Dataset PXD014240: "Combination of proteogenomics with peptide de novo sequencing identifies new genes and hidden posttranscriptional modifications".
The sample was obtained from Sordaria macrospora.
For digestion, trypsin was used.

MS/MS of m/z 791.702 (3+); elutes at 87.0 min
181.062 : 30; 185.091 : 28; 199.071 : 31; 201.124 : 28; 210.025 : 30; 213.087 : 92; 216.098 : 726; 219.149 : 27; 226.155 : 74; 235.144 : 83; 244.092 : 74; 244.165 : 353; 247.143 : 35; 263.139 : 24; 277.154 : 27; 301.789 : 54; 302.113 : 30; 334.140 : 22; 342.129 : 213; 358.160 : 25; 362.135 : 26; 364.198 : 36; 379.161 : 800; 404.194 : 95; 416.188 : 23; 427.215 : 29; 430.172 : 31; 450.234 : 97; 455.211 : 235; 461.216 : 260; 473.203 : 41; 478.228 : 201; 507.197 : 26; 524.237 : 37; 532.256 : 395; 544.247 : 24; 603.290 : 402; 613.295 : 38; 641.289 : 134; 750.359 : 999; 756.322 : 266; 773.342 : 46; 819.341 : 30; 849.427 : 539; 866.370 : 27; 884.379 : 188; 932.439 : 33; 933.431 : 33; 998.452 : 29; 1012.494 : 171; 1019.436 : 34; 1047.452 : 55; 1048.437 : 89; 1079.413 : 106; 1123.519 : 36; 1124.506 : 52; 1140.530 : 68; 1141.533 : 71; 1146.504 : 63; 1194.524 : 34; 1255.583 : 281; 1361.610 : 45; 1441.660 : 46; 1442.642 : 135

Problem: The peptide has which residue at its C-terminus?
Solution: K = lysine.

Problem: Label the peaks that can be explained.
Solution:
750.359: y7
379.161: b3
216.098: b2
849.427: y8
603.290: y6
532.256: y5
244.165: y2
1255.583: y11
756.322: PDELWD internal
461.216: y4
455.211: PDEL internal
342.129: PDE internal
478.228: b4
1012.494: y9
641.289: PDELW internal
450.234: a4
404.194: y3
213.087: PD internal
235.144: YV-28 internal
226.155: y2-18
244.092: DQ internal
1441.660: y12
1361.610: b11
1123.519: y10-17
247.143: VF internal
932.439: b8
199.071: b2-17
430.172: WDQ internal
819.341: b7
302.113: WD internal
185.091: PD-28 internal
219.149: VF-28 internal
362.135: b3-17
358.160: DEL internal
263.139: YV internal

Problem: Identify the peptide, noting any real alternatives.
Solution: SQYVPDELWDQYVFAAGC[+57.0215]PK 0.99